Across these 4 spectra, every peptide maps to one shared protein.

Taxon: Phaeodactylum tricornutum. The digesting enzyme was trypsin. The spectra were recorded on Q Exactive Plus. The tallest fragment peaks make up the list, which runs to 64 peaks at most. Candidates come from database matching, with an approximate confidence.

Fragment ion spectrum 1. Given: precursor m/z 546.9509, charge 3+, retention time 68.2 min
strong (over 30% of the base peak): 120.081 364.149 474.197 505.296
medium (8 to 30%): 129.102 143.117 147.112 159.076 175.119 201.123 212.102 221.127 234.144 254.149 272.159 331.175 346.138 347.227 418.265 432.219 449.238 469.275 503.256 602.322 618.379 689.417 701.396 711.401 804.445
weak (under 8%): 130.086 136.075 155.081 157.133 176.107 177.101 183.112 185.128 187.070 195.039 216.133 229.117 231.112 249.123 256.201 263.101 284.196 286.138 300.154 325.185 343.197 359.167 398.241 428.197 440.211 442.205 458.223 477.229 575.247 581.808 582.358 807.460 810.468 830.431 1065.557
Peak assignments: 147.112 -> y1; 234.144 -> y2; 347.227 -> y3; 418.265 -> y4; 505.296 -> y5; 618.379 -> y6; 689.417 -> y7; 804.445 -> y8; 1065.557 -> y11; 581.808 -> y12++; 249.123 -> b2; 364.149 -> b3; 477.229 -> b4; 129.102 -> y1-H2O; 130.086 -> y1-NH3; 216.133 -> y2-H2O; 201.123 -> y4-NH3++; 231.112 -> b2-H2O; 346.138 -> b3-H2O; 221.127 -> a2; 449.238 -> a4; 155.081 -> internal PG; 157.133 -> internal AL-CO; 159.076 -> internal SA; 185.128 -> internal AL; 187.070 -> internal DA; 212.102 -> internal PGG; 229.117 -> internal DI; 254.149 -> internal ALS-H2O; 263.101 -> internal FD; 272.159 -> internal ALS; 300.154 -> internal DAL; 325.185 -> internal IPGG; 343.197 -> internal ALSA; 474.197 -> internal PGGFD; 120.081 -> imm F
ID: FTDIPGGFDALSAISK (99%)

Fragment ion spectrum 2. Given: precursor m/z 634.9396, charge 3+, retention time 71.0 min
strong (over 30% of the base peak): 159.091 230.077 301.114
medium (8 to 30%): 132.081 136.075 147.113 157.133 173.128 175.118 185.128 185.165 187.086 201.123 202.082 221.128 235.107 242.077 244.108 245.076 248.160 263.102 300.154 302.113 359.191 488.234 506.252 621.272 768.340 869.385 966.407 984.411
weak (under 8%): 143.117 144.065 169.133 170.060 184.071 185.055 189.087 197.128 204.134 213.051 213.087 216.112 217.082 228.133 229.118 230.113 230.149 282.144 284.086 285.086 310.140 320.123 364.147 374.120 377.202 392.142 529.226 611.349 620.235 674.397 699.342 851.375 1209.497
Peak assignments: 147.113 -> y1; 248.160 -> y2; 377.202 -> y3; 621.272 -> y5; 768.340 -> y6; 869.385 -> y7; 984.411 -> y8; 230.077 -> b2; 301.114 -> b3; 529.226 -> b5; 230.149 -> y2-H2O; 359.191 -> y3-H2O; 488.234 -> y4-H2O; 851.375 -> y7-H2O; 966.407 -> y8-H2O; 1209.497 -> y10-H2O; 213.051 -> b2-NH3; 284.086 -> b3-NH3; 202.082 -> a2; 157.133 -> internal AI-CO; 185.128 -> internal AI; 189.087 -> internal DT-CO; 201.123 -> internal ID-CO; 216.112 -> internal GW-CO; 217.082 -> internal DT; 229.118 -> internal ID; 235.107 -> internal DF-CO; 244.108 -> internal GW; 245.076 -> internal DE; 263.102 -> internal DF; 300.154 -> internal DAI; 302.113 -> internal WD; 320.123 -> internal DFG; 364.147 -> internal DTF; 374.120 -> internal DEE; 392.142 -> internal FDE; 159.091 -> imm W
ID: NDAIDFGWDTFDEETK (99%)

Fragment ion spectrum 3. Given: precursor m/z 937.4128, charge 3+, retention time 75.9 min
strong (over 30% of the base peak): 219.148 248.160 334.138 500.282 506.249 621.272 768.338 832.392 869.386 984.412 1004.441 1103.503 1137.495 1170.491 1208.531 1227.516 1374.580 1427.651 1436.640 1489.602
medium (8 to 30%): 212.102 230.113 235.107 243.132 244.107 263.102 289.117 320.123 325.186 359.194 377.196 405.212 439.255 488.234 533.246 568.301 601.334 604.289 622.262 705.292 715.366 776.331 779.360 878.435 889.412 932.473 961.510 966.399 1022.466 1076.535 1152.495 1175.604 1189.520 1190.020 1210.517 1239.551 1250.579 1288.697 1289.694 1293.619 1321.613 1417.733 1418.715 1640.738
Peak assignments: 248.160 -> y2; 506.249 -> y4; 621.272 -> y5; 768.338 -> y6; 869.386 -> y7; 984.412 -> y8; 1170.491 -> y9; 1227.516 -> y10; 1374.580 -> y11; 1489.602 -> y12; 1189.520 -> y20++; 334.138 -> b3; 1022.466 -> b9; 1137.495 -> b10; 1208.531 -> b11; 1321.613 -> b12; 1436.640 -> b13; 1640.738 -> b15; 359.194 -> y3-H2O; 488.234 -> y4-H2O; 966.399 -> y8-H2O; 1293.619 -> a12; 235.107 -> internal DF-CO; 244.107 -> internal GW; 263.102 -> internal DF; 320.123 -> internal GDF; 533.246 -> internal DFRN; 1190.020 -> y20++ isotope
ID: GEFVGDFRNDAIDFGWDTFDEETK (99%)

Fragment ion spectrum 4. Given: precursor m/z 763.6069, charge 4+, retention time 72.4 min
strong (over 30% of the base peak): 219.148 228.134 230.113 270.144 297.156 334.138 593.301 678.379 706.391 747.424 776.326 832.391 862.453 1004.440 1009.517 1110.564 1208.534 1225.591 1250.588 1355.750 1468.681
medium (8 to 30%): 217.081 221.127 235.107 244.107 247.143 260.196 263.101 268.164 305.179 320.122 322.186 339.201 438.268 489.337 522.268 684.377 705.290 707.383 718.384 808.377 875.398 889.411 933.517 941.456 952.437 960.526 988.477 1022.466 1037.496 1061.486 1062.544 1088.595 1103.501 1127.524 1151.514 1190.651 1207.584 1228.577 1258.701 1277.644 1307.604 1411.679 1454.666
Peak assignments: 260.196 -> y2; 489.337 -> y4; 747.424 -> y6; 862.453 -> y7; 1009.517 -> y8; 1110.564 -> y9; 1225.591 -> y10; 1411.679 -> y11; 1468.681 -> y12; 808.377 -> y13++; 334.138 -> b3; 1022.466 -> b9; 1208.534 -> b11; 1207.584 -> y10-H2O; 320.122 -> internal GDF
ID: GEFVGDFRNDAIDFGWDTFDEETKLK (99%)
Probably mixed in: NISISPSAGALSQENLIAEFAR (3+, m/z 763.40): 228.134 -> b2; 522.268 -> y4; 593.301 -> y5; 706.391 -> y6; 933.517 -> y8; 1277.644 -> y11

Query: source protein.
Uncharacterized protein (PTTT1_LOCUS15334, A0A8J9T9Z0).

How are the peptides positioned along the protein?
FTDIPGGFDALSAISK (59-74), GEFVGDFRNDAIDFGWDTFDEETK (98-121), GEFVGDFRNDAIDFGWDTFDEETKLK (98-123), NDAIDFGWDTFDEETK (106-121).

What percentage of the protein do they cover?
They cover 27% of the protein, 42 of its 157 residues.